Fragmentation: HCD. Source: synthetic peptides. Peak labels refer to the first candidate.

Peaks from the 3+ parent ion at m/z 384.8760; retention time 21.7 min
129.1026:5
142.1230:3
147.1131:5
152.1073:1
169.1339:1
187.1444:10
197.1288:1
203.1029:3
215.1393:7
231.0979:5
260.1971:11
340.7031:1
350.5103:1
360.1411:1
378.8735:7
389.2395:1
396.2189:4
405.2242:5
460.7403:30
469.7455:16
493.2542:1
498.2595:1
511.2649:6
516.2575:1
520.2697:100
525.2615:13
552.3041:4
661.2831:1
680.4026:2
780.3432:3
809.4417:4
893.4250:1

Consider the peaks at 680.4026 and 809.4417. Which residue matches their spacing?
The gap is 129.0391, which matches glutamate (E), residue mass 129.0426.

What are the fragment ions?
ion	m/z
y_1+	147.1131
y_2+	260.1971
y_3+	389.2395
y_4+	552.3041
y_5+	680.4026
y_5++	340.7031
y_6+	809.4417
y_6++	405.2242
y_7++	469.7455
y_8++	520.2697
b_2+	215.1393
b_7+	893.4250
y_1-H2O+	129.1026
y_6-H2O++	396.2189
y_7-H2O++	460.7403
y_8-H2O++	511.2649
b_2-H2O+	197.1288
a_2+	187.1444
prec-H2O+++	378.8735
TE-CO internal	203.1029
TE internal	231.0979
TEE internal	360.1411

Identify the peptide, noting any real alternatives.
LTEEKYELK
Confidence: near certain, 99%

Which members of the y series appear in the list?
y1, y2, y3, y4, y5, y6, y7 and y8.

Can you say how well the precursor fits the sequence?
From the calculated m/z, 384.8764, an error of -1.1 ppm follows.

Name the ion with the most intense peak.
m/z 520.2697 is labelled y_8++, which refers to the last 8 residues (TEEKYELK), charge 2+.

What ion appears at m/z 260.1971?
The peak at m/z 260.1971 comes from y_2+, that is, the last 2 residues (LK), charge 1+.